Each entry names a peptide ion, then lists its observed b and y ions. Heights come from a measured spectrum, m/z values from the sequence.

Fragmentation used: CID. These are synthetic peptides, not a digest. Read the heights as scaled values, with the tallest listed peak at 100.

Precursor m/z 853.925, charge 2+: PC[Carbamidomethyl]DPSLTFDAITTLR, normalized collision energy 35
258.09|5 b2
288.20|1 y2
373.12|38 b3
389.25|4 y3
395.23|1 y7++
470.17|2 b4
490.30|17 y4
519.28|1 y9++
557.20|3 b5
603.38|7 y5
619.34|1 y11++
667.87|9 y12++
670.29|16 b6
674.42|27 y6
725.38|5 y13++
771.33|11 b7
789.45|18 y7
805.40|4 y14++
918.40|5 b8
936.51|33 y8
1033.43|14 b9
1037.56|66 y9
1104.47|3 b10
1150.65|13 y10
1217.55|7 b11
1237.68|9 y11
1318.60|2 b12
1334.73|100 y12
1419.65|1 b13
1449.76|38 y13
1532.73|1 b14
1609.79|2 y14

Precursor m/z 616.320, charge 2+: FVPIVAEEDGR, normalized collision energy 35
175.12|1 y1
232.14|1 y2
247.14|5 b2
303.13|1 y5++
338.65|1 y6++
344.20|1 b3
347.17|1 y3
388.18|1 y7++
444.72|1 y8++
457.28|1 b4
476.21|2 y4
493.25|100 y9++
542.79|1 y10++
556.35|4 b5
605.25|3 y5
627.39|2 b6
676.29|7 y6
756.43|1 b7
775.36|7 y7
885.47|1 b8
888.44|1 y8
985.49|23 y9
1000.50|1 b9
1057.52|1 b10
1084.56|1 y10

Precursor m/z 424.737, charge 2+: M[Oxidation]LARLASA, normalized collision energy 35
177.09|33 y2
244.64|2 b4++
248.12|3 y3
259.16|1 y5++
261.13|17 b2
301.18|2 b5++
332.16|15 b3
336.70|22 b6++
351.22|3 y7++
361.21|7 y4
380.21|100 b7++
488.26|6 b4
517.31|10 y5
588.35|36 y6
601.35|9 b5
672.39|66 b6
701.43|2 y7
759.42|5 b7

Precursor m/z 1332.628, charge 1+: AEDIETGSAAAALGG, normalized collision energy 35
388.22|1 y5
429.20|1 b4
459.26|1 y6
530.29|1 y7
558.24|1 b5
617.33|1 y8
659.29|2 b6
674.35|2 y9
716.31|1 b7
775.39|3 y10
803.34|1 b8
874.38|6 b9
904.44|2 y11
945.42|12 b10
1016.45|25 b11
1017.52|2 y12
1087.49|54 b12
1132.55|1 y13
1200.57|100 b13
1257.60|42 b14
1261.59|1 y14

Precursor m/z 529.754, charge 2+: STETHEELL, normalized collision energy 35
189.09|3 b2
245.19|18 y2
318.13|1 b3
343.14|1 b6++
371.19|1 y6++
374.23|1 y3
407.66|2 b7++
419.18|1 b4
435.71|2 y7++
464.21|44 b8++
486.24|2 y8++
556.24|3 b5
640.33|2 y5
685.28|3 b6
741.38|5 y6
814.32|42 b7
870.42|14 y7
927.41|100 b8

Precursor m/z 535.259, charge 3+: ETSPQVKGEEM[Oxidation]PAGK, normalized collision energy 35
204.13|3 y2
231.10|1 b2
260.13|1 y5++
275.17|1 y3
318.13|1 b3
324.65|5 y6++
372.22|14 y4
389.18|1 y7++
414.22|3 b8++
415.18|1 b4
417.69|6 y8++
481.73|100 y9++
519.26|9 y5
531.27|1 y10++
543.24|1 b5
543.26|1 b10++
595.30|8 y11++
616.78|1 b11++
642.31|1 b6
643.82|34 y12++
648.30|12 y6
665.30|1 b12++
687.34|16 y13++
700.82|1 b13++
729.33|1 b14++
737.86|1 y14++
770.40|1 b7
777.34|2 y7
827.43|1 b8
834.37|8 y8
956.47|1 b9

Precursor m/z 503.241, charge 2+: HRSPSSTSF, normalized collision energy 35
166.09|11 y1
253.12|26 y2
283.15|2 b5++
294.17|28 b2
326.66|4 b6++
354.17|7 y3
377.19|39 b7++
381.20|12 b3
420.70|100 b8++
434.71|1 y8++
441.20|2 y4
478.25|2 b4
528.23|1 y5
565.28|4 b5
625.28|10 y6
652.32|8 b6
712.31|19 y7
753.36|19 b7
840.40|7 b8
868.42|6 y8

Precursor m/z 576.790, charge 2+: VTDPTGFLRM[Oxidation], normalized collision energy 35
166.05|2 y1
201.12|18 b2
316.15|20 b3
320.17|1 y5++
322.15|16 y2
370.69|5 y6++
419.22|87 y7++
435.24|29 y3
476.73|91 y8++
494.27|2 b9++
514.25|7 b5
527.26|13 y9++
571.27|1 b6
582.31|5 y4
639.33|21 y5
718.34|19 b7
740.38|11 y6
831.42|13 b8
837.43|100 y7
952.46|67 y8
987.53|15 b9
1053.50|3 y9

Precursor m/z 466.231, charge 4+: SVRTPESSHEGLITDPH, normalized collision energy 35
156.08|8 y1
172.11|1 b3++
187.11|3 b2
235.11|50 y4++
253.13|82 y2
271.16|1 b5++
291.65|5 y5++
327.83|1 b9+++
335.68|7 b6++
340.17|1 y9+++
343.21|1 b3
348.19|1 y6++
368.16|3 y3
369.18|2 y10+++
370.84|2 b10+++
376.70|1 y7++
379.20|1 b7++
389.85|2 b11+++
398.19|1 y11+++
427.55|6 b12+++
441.21|2 y12+++
441.22|2 y8++
444.26|3 b4
465.24|1 b13+++
469.20|1 y4
491.24|3 b9++
498.92|17 b14+++
507.24|3 y14+++
537.27|73 b15+++
541.31|1 b5
555.76|2 b10++
559.27|38 y15+++
569.62|5 b16+++
582.29|8 y5
584.27|11 b11++
592.30|1 y16+++
596.78|13 y11++
640.82|100 b12++
661.30|1 y12++
670.35|1 b6
695.37|1 y6
697.36|58 b13++
709.83|1 y13++
747.88|3 b14++
752.39|1 y7
757.38|1 b7
760.35|1 y14++
805.39|1 b15++
838.41|1 y15++
844.42|1 b8
881.44|1 y8
981.47|1 b9
1110.52|1 b10
1192.56|1 y11

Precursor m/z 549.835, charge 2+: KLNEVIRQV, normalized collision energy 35
242.19|9 b2
243.14|8 b4++
246.14|13 y2
258.17|2 y4++
349.22|2 b6++
356.23|15 b3
372.22|10 y6++
402.25|60 y3
427.27|36 b7++
429.25|12 y7++
485.27|30 b4
515.33|94 y4
584.34|12 b5
614.40|52 y5
697.42|15 b6
743.44|33 y6
853.53|18 b7
857.48|100 y7
970.57|54 y8
981.58|8 b8